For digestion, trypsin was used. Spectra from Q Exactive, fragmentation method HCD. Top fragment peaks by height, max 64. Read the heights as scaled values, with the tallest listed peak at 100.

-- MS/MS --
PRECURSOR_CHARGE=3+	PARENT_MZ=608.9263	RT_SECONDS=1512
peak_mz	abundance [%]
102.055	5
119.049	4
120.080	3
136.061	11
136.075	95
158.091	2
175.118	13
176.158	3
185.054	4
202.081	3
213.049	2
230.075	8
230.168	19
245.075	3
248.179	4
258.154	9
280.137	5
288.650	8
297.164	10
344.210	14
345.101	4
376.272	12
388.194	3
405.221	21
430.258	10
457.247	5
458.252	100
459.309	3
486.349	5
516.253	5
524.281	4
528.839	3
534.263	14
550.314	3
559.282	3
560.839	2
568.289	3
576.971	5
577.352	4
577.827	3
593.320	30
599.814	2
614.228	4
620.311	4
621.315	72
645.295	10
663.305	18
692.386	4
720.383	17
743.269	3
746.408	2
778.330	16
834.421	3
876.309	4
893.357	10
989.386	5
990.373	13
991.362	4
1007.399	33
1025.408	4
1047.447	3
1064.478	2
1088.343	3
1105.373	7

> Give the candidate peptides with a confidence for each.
{"[TMT6plex]-NNYVNDDEEFT[Phospho]R": 0.99}

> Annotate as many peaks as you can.
immonium E 102.055 | immonium F 120.080 | immonium Y 136.075 | y1-NH3 158.091 | y1 175.118 | int. ND-CO 202.081 | int. ND 230.075 | tag ion 230.168 | int. DE 245.075 | y2-H3PO4 258.154 | b1 344.210 | int. NDD 345.101 | y3-H3PO4 405.221 | a2 430.258 | b2 458.252 | y4-H3PO4 534.263 | a3 593.320 | y4-H2O 614.228 | b3 621.315 | y5-H3PO4 663.305 | a4 692.386 | b4 720.383 | y5-H2O 743.269 | y6-H3PO4 778.330 | b5 834.421 | y6 876.309 | y7-H3PO4 893.357 | y8-H3PO4 1007.399 | b7-NH3 1047.447 | b7 1064.478 | y8-NH3 1088.343 | y8 1105.373

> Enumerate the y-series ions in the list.
y1, y6 and y8.